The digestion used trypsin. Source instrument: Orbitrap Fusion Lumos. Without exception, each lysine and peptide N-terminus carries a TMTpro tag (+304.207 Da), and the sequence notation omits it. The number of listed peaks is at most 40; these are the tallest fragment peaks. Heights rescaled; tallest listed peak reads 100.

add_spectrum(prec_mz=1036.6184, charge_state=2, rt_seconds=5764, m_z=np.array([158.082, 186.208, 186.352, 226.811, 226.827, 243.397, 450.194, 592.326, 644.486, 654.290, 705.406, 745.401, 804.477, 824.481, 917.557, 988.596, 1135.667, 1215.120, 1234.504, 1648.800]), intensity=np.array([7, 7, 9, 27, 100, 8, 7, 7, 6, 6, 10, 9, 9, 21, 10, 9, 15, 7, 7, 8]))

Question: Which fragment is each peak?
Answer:
b3 592.326
b4 705.406
b5 804.477
y4 824.481
b6 917.557
b7 988.596
b8 1135.667

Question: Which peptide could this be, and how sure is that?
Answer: ATDLVLAFLPFEK - near certain, 99%